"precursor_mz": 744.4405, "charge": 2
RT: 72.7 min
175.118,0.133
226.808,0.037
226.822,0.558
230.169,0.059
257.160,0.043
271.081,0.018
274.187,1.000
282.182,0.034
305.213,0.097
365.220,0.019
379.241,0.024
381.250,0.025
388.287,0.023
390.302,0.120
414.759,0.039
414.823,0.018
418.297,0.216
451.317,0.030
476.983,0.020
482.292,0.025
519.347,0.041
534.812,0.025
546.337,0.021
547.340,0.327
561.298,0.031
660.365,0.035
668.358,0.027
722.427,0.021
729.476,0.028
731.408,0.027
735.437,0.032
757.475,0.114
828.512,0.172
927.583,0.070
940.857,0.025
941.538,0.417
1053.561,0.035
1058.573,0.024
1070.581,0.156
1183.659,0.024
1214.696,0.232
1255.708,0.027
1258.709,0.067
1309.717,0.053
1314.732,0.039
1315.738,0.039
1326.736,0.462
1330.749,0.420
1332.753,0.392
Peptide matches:
#1 [TMTpro]-LEPLAVTADVR: almost certain, 99%
Mass error: -1.0 ppm
Matched intensity: 58%
Bonds covered: 7 of 10
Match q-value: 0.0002
Protein's organism: Bdellovibrio bacteriovorus
Measured neutral mass: 1486.866 Da
Stretches of unproven order: P3-L4, T7-D9
Interpreted peaks:
y1	175.12
y2	274.19
y5	561.30
y6	660.37
y7	731.41
y9	941.54
y10	1070.58
b1	418.30
b2	547.34
b4	757.48
b5	828.51
b6	927.58
b9	1214.70
y2-17	257.16
y10-17	1053.56
a1	390.30
a2	519.35
a4	729.48
precursor-18^2	735.44
internal PLA	282.18
internal PLAV	381.25
internal PLAVT	482.29
whole tag	305.21

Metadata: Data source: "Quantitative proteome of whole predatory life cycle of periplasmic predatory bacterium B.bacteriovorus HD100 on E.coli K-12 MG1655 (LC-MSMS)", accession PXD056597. The sample was sourced from Bdellovibrio bacteriovorus HD100. Experimental condition: strain: HD100 and K-12 MG1655; material: cell pellet; genotype: wild type; medium: Ca/HEPES buffer. Peptides were produced with trypsin as the protease. The spectra were recorded on Orbitrap Fusion Lumos.